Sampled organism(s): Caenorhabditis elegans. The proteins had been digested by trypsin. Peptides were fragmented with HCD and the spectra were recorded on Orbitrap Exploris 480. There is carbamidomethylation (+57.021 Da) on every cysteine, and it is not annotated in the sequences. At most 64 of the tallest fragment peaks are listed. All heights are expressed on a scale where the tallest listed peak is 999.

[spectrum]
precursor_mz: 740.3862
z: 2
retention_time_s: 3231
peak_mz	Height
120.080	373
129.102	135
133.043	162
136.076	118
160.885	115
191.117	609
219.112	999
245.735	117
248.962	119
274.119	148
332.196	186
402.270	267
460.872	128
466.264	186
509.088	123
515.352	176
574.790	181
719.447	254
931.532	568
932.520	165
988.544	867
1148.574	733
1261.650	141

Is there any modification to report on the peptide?
No.

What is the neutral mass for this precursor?
1478.758 Da, from (m/z − 1.00728) × 2.

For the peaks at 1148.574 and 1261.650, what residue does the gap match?
Subtraction gives 113.076, which matches the residue mass of leucine or isoleucine (L/I) (113.084).

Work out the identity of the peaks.
120.080 = imm F; 129.102 = y1-H2O; 133.043 = imm C(cam); 191.117 = a2; 219.112 = b2; 274.119 = internal-IC; 332.196 = b3; 402.270 = y4; 466.264 = y9^2+; 515.352 = y5; 574.790 = y11^2+; 719.447 = y7; 988.544 = y10; 1148.574 = y11; 1261.650 = y12

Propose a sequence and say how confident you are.
  AFICGPDGFILAAK (firm)

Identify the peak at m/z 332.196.
The annotation at m/z 332.196 is b3, which stands for the first 3 residues (AFI), charge 1+.

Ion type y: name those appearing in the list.
y4, y5, y7, y9, y10, y11 and y12.

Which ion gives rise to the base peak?
The signal at m/z 219.112 corresponds to b2, namely the first 2 residues (AF), charge 1+.

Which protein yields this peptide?
Cytochrome-b5 reductase (CELE_Y52B11A.3, A0A7R9SUJ3), residues 509 to 522.